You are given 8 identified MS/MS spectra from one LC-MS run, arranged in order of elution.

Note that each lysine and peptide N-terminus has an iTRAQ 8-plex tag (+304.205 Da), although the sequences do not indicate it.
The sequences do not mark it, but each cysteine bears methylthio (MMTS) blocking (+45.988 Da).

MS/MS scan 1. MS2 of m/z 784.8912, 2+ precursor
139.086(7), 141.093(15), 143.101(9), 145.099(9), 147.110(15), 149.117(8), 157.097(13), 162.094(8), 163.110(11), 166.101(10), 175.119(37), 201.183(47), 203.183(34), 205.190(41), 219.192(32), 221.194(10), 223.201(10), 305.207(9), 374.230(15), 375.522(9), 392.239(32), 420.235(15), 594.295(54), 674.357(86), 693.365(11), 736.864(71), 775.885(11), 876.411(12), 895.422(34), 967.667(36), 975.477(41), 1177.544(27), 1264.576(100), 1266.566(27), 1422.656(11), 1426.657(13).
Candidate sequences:
- SSDVSDLGSQNR, fairly confident
Peaks accounted for: y6 674.36 | b3 594.30 | y9 975.48 | y1 175.12 | b6 895.42 | b1 392.24 | y11 1177.54 | y8 876.41 | p-H2O++ 775.89 | b4 693.37

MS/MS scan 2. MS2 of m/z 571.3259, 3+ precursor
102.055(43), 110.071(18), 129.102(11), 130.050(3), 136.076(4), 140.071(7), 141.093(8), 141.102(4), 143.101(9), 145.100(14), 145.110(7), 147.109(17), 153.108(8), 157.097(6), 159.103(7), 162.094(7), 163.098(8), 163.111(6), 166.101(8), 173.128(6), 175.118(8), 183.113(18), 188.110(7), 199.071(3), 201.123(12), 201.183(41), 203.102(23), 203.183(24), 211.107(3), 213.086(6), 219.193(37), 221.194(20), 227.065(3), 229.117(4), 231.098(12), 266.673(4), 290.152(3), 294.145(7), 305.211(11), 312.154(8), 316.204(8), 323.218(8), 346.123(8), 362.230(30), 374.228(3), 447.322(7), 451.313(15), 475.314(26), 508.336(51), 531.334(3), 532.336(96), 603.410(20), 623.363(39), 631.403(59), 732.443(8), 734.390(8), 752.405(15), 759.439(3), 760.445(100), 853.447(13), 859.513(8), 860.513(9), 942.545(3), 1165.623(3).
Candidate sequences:
- GLGVEVTEDGK, confident
Peaks accounted for: b5 760.45 | b3 532.34 | b4 631.40 | y2 508.34 | imm(E) 102.06 | y3 623.36 | b1 362.23 | b2 475.31 | int TE-CO 203.10 | a4 603.41 | int VT-H2O 183.11 | y1 451.31 | y4 752.41 | y5 853.45 | int TE 231.10 | int VT 201.12 | intact tag 305.21 | int GV-CO 129.10 | y4-H2O 734.39 | b6 859.51 | int TED 346.12 | a2 447.32 | int TE-H2O 213.09 | int GV 157.10 | int VT-CO 173.13 | int VE 229.12 | int VE-H2O 211.11 | b7-H2O 942.55

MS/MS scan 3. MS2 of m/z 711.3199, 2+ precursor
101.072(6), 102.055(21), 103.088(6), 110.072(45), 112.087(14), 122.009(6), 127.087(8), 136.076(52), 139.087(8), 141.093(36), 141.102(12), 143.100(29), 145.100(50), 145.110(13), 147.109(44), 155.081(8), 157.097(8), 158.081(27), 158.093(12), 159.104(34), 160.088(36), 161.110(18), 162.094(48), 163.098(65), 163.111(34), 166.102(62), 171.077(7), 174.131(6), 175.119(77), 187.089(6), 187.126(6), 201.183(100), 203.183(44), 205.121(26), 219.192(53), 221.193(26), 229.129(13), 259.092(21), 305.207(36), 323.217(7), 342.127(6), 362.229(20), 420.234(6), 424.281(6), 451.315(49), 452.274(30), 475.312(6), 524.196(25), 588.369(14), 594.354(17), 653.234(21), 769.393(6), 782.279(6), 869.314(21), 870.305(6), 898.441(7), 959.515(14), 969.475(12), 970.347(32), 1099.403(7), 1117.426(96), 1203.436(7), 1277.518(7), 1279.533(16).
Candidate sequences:
- FTSEEACER, confident
Peaks accounted for: y1 175.12 | y8 970.35 | b1 452.27 | y4 524.20 | imm(E) 102.06 | y7 869.31 | y5 653.23 | imm(R-NH3) 112.09 | y1-NH3 158.09 | b6 969.48 | b5 898.44 | y6 782.28 | a1 424.28 | b4 769.39

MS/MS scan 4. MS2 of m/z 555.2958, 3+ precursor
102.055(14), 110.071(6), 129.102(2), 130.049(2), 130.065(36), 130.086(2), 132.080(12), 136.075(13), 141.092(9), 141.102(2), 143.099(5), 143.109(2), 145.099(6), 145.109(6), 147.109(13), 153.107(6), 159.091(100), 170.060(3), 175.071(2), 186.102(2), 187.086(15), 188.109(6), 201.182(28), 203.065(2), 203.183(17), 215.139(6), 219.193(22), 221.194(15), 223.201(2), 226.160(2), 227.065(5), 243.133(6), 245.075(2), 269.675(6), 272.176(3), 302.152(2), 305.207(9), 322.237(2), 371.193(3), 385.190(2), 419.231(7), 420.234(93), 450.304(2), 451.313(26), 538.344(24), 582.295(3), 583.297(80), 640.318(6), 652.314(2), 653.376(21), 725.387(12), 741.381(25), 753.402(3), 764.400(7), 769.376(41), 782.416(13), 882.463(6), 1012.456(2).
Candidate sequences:
- DYWLEDSK, confident
Peaks accounted for: imm(W) 159.09 | b1 420.23 | b2 583.30 | b3 769.38 | y1 451.31 | a3 741.38 | y2 538.34 | y3 653.38 | imm(E) 102.06 | imm(Y) 136.08 | y4 782.42 | intact tag 305.21 | y4-H2O 764.40 | b4 882.46 | int LE-CO 215.14 | y2++ 269.68 | int LE 243.13 | int ED-H2O 227.07 | int DS 203.07 | int DS-CO 175.07 | y1++ 226.16 | int ED 245.08

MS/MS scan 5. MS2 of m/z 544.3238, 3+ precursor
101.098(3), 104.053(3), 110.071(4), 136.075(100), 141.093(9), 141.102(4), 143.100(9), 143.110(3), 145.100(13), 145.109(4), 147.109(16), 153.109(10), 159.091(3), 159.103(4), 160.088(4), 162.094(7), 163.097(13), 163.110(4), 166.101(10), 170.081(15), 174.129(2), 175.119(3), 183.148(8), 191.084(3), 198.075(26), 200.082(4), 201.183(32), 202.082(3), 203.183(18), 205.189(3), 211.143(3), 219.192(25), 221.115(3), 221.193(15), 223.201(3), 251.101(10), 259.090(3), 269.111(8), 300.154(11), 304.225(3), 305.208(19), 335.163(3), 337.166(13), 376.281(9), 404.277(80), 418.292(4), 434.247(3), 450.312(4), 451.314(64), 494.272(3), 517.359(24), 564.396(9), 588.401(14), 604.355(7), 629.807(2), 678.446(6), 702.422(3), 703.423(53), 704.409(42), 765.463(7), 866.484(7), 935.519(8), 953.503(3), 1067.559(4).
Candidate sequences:
- VLADYSNIK, confident
Peaks accounted for: imm(Y) 136.08 | b1 404.28 | y1 451.31 | b4 703.42 | b2 517.36 | intact tag 305.21 | b3 588.40 | int LAD 300.15 | int YS 251.10 | y2 564.40 | a1 376.28 | b5 866.48 | y4 765.46 | y3 678.45 | b7 1067.56 | int SN 202.08

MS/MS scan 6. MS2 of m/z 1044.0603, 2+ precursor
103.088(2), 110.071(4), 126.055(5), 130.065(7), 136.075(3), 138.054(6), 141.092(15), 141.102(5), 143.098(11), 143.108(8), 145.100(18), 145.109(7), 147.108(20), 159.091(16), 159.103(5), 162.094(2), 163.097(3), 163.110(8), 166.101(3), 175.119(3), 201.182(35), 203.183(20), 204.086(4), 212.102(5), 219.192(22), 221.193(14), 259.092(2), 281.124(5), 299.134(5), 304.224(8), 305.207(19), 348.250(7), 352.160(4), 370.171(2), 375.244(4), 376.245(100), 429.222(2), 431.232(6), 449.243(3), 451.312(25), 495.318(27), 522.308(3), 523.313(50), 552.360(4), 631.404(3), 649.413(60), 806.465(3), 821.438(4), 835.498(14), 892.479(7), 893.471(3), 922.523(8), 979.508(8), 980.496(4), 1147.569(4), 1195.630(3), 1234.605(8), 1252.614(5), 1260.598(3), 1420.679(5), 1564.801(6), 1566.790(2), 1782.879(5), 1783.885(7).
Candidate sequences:
- AFPNSASWSWPTK, confident
Peaks accounted for: b1 376.25 | y3 649.41 | b2 523.31 | a2 495.32 | y1 451.31 | imm(W) 159.09 | y4 835.50 | b9-H2O 1234.61 | y5 922.52 | b7 979.51 | b6 892.48 | a1 348.25 | y11 1564.80 | b9 1252.61 | int PNS 299.13 | int PN 212.10 | int PNS-H2O 281.12 | b10-H2O 1420.68 | y2 552.36 | b8-H2O 1147.57 | b5 821.44 | y3-H2O 631.40 | y7 1195.63 | int PNSA 370.17

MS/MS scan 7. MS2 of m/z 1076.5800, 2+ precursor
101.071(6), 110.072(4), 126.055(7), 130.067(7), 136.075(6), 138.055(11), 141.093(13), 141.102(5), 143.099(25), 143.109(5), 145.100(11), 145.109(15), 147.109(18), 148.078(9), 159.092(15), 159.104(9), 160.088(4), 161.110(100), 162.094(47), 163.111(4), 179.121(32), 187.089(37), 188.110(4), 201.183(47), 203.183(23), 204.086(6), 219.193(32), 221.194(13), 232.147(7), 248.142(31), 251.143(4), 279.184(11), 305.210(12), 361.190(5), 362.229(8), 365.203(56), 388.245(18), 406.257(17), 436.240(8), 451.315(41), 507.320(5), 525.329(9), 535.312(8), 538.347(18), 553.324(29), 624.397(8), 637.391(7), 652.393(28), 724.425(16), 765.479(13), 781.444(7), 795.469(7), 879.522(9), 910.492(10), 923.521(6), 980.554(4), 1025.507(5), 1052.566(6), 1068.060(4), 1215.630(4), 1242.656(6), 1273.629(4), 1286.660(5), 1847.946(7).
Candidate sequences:
- TFVLNTFDEGSWK, confident
Peaks accounted for: y1 451.32 | b2 553.32 | b3 652.39 | b1 406.26 | y3 724.43 | imm(W) 159.09 | b4 765.48 | intact tag 305.21 | y5 910.49 | b5 879.52 | a2 525.33 | b2-H2O 535.31 | a3 624.40 | y2 637.39 | y4 781.44 | b8 1242.66 | y6 1025.51 | b6 980.55 | y8 1273.63 | p-NH3++ 1068.06

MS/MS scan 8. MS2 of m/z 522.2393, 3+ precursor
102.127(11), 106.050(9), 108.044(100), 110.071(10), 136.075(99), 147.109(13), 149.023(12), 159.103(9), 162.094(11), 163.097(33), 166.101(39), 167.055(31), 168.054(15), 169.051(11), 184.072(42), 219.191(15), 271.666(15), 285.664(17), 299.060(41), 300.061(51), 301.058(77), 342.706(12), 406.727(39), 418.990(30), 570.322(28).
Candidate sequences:
- AGHIECTYYAS, fairly confident
Peaks accounted for: imm(Y) 136.08 | b5++ 406.73 | b3 570.32 | b3++ 285.66 | imm(H) 110.07 | y1 106.05

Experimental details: Sample origin: Trichinella pseudospiralis. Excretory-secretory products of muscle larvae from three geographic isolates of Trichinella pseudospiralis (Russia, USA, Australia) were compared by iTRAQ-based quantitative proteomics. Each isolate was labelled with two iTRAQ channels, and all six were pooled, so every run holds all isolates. Recorded for this sample: material: excretory-secretory products of muscle larvae; time: muscle larva stage; isolates mixed: USA, Australia, Russia (2 channels each). The proteins had been digested by trypsin. The spectra were recorded on Q Exactive.